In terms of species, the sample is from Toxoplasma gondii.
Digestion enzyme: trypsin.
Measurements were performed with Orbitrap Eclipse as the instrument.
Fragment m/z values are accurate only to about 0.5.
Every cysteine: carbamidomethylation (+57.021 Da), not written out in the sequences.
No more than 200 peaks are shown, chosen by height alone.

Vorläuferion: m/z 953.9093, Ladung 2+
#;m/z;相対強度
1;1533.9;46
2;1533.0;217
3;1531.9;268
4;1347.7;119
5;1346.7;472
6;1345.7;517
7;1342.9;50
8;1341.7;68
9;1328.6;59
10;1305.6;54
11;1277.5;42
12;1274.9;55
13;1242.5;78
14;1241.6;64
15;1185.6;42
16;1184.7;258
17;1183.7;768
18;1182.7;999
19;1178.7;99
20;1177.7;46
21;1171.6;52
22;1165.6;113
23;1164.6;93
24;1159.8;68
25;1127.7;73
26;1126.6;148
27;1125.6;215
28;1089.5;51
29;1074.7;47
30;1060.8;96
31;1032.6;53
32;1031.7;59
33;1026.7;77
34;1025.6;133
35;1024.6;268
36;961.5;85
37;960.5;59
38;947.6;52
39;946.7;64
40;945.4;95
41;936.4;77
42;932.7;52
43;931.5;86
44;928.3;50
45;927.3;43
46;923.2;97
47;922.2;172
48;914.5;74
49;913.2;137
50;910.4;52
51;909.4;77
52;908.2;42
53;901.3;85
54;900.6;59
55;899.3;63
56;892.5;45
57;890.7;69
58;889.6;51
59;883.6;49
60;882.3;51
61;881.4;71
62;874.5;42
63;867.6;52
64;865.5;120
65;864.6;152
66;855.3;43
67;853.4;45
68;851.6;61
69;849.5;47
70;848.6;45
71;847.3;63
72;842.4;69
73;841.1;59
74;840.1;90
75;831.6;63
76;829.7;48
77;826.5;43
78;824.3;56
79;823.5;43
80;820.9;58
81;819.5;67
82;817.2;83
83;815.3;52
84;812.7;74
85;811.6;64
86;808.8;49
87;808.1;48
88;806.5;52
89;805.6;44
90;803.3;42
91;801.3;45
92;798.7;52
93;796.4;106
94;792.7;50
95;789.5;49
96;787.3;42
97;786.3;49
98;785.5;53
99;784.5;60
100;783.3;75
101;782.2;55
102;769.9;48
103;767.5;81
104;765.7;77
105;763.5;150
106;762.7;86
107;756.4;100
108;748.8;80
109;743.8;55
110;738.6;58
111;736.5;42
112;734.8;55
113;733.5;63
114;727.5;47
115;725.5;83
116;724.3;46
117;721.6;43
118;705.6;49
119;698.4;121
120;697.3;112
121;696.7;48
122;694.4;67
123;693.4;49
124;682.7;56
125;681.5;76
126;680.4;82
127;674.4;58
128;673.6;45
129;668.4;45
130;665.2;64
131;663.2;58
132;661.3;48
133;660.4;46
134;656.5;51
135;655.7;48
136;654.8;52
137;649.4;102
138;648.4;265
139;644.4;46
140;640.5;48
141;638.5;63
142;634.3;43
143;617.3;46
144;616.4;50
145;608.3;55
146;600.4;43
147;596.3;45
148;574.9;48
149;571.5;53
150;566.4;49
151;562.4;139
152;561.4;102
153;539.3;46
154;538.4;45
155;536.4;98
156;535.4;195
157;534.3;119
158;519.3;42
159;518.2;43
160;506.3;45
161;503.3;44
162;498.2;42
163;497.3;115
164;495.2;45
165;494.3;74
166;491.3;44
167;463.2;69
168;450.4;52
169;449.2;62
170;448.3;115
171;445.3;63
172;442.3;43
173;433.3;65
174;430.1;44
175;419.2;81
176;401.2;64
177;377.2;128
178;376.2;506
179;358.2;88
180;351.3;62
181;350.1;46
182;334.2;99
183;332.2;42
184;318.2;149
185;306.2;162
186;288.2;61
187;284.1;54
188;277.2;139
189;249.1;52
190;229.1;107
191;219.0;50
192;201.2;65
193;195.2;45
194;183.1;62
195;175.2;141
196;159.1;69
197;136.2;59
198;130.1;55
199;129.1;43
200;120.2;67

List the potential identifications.
VEM[Oxidation]WYGTCTDLSCIR (prob. 99%)

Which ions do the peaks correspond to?
175.2 [y1] | 448.3 [y3] | 535.4 [y4] | 648.4 [y5] | 763.5 [y6] | 864.6 [y7] | 1024.6 [y8] | 1125.6 [y9] | 1182.7 [y10] | 1345.7 [y11] | 1531.9 [y12] | 840.1 [y13++] | 229.1 [b2] | 376.2 [b3] | 562.4 [b4] | 725.5 [b5] | 1164.6 [y10-H2O] | 1165.6 [y10-NH3] | 1328.6 [y11-NH3] | 1241.6 [b10-H2O] | 534.3 [a4] | 697.3 [a5] | 136.2 [immonium Y] | 377.2 [b3 isotope] | 649.4 [y5 isotope] | 1025.6 [y8 isotope] | 1126.6 [y9 isotope] | 1183.7 [y10 isotope] | 1346.7 [y11 isotope] | 1533.0 [y12 isotope]

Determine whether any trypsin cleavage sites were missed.
No missed sites.

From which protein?
Ribosomal protein RPL9 (RPL9, A0A125YRM2), residues 56 to 70.

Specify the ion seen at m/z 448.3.
The peak at m/z 448.3 comes from y3, that is, the last 3 residues (CIR), charge 1+.

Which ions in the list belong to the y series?
y1, y3, y4, y5, y6, y7, y8, y9, y10, y11, y12 and y13.